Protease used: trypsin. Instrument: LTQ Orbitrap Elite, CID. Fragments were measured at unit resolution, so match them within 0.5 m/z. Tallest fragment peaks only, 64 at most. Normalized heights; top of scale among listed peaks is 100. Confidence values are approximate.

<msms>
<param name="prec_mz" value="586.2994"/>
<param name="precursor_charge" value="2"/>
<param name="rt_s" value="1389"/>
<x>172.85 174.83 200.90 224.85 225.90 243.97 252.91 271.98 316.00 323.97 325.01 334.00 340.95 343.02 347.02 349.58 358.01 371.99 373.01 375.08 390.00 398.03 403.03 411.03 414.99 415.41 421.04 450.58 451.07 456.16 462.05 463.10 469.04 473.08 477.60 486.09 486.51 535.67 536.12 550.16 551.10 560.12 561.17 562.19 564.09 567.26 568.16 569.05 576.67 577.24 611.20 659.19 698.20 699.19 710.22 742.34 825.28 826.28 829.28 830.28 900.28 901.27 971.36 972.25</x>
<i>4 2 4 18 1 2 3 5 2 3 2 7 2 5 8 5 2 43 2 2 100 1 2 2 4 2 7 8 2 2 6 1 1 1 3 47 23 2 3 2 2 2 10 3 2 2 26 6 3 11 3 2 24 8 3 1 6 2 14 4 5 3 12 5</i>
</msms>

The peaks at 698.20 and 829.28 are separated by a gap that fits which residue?
Gap: 131.08 | Match: methionine (M) | Residue mass: 131.04

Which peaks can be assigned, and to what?
y3 +ATR 347.02; y4 +D 462.05; y5 +V 561.17; y6 +H 698.20; y6^2+ 349.58; y7 +M 829.28; y8 +A 900.28; y8^2+ 450.58; y9 +A 971.36; y9^2+ 486.09; y10^2+ +V 535.67; b2 +TV 200.90; b3 +A 271.98; b4 +A 343.02; b6 +MH 611.20; b7 +V 710.22; b8 +D 825.28; b5-18 456.16; prec-18^2+ 577.24; y4 isotope 463.10; y5 isotope 562.19; y6 isotope 699.19; b8 isotope 826.28; y7 isotope 830.28; y8 isotope 901.27; y9 isotope 972.25

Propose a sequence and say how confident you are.
1. TVAAMHVDATR (confident)

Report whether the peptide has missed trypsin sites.
No.

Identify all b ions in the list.
b2, b3, b4, b6, b7 and b8.

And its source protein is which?
Polysaccharide export protein (EHI47_36850, A0A444HIK9, Rhizobium leguminosarum), residues 316 to 326 (other genes whose proteins hold it: 5).

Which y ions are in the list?
y3, y4, y5, y6, y7, y8, y9 and y10.